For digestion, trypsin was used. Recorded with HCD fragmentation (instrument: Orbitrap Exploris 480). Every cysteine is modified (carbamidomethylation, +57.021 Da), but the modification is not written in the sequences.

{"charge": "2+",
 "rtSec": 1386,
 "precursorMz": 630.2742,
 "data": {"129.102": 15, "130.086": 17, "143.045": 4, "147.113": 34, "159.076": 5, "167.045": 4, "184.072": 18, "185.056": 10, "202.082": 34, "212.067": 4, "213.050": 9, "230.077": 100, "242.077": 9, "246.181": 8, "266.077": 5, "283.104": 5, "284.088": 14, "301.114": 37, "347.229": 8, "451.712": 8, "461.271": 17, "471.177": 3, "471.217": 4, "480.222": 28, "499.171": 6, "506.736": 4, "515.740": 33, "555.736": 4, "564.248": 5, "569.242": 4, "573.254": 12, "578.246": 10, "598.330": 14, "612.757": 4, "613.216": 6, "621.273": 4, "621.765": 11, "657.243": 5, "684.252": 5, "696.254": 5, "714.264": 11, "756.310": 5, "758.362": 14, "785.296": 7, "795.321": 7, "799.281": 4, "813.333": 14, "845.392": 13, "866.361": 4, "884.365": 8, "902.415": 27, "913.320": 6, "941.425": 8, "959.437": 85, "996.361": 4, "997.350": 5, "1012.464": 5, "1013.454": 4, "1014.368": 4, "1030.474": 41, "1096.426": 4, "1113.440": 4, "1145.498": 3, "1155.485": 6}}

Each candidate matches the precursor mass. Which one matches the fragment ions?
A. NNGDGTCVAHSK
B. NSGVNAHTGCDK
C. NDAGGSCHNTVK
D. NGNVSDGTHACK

Select C (NDAGGSCHNTVK).

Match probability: 99%
Annotation: y1 = 147.11 | y2 = 246.18 | y3 = 347.23 | y4 = 461.27 | y5 = 598.33 | y6 = 758.36 | y7 = 845.39 | y8 = 902.42 | y8^2 = 451.71 | y9 = 959.44 | y9^2 = 480.22 | y10 = 1030.47 | y10^2 = 515.74 | y11 = 1145.50 | y11^2 = 573.25 | b2 = 230.08 | b3 = 301.11 | b8 = 799.28 | b9 = 913.32 | b10 = 1014.37 | b11 = 1113.44 | y1-H2O = 129.10 | y1-NH3 = 130.09 | y9-H2O = 941.43 | y9-H2O^2 = 471.22 | y10-H2O = 1012.46 | y10-NH3 = 1013.45 | y10-H2O^2 = 506.74 | y11-H2O^2 = 564.25 | b2-H2O = 212.07 | b2-NH3 = 213.05 | b3-H2O = 283.10 | b3-NH3 = 284.09 | b10-H2O = 996.36 | b10-NH3 = 997.35 | b10-NH3^2 = 499.17 | a2 = 202.08 | p-H2O^2 = 621.27 | p-NH3^2 = 621.77